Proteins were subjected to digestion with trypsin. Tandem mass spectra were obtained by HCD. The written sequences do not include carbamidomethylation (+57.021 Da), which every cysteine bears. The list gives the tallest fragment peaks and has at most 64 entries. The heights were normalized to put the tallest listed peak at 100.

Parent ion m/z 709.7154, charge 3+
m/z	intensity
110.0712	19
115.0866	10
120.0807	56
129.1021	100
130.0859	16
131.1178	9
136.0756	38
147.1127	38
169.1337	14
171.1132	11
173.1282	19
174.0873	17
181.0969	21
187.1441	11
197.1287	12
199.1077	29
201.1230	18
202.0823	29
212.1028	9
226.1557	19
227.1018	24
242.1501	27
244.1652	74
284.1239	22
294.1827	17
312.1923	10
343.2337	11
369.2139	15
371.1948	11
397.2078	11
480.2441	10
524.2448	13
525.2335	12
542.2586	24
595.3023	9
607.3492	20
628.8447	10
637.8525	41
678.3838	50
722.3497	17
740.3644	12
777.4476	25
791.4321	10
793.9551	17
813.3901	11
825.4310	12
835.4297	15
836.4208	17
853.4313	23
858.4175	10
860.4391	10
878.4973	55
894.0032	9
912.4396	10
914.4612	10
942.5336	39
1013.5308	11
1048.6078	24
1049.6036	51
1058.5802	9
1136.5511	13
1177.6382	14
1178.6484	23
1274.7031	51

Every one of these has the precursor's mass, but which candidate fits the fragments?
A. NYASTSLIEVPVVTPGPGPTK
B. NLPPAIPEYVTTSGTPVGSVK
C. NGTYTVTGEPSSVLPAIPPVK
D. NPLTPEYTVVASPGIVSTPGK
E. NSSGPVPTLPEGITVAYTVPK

The answer is E.

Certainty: very high
Interpreted peaks:
147.1127,y1
244.1652,y2
343.2337,y3
607.3492,y5
678.3838,y6
777.4476,y7
878.4973,y8
1048.6078,y10
1177.6382,y11
1274.7031,y12
637.8525,y12++
202.0823,b2
542.2586,b6
740.3644,b8
853.4313,b9
1136.5511,b12
129.1021,y1-H2O
130.0859,y1-NH3
226.1557,y2-H2O
628.8447,y12-H2O++
524.2448,b6-H2O
525.2335,b6-NH3
722.3497,b8-H2O
835.4297,b9-H2O
836.4208,b9-NH3
174.0873,a2
169.1337,internal PV-CO
171.1132,internal GI
173.1282,internal TV-CO
181.0969,internal PT-H2O
197.1287,internal PV
199.1077,internal PT
201.1230,internal TV
227.1018,internal PE
284.1239,internal PEG
294.1827,internal PVP
312.1923,internal PTL
397.2078,internal LPEG
136.0756,imm(Y)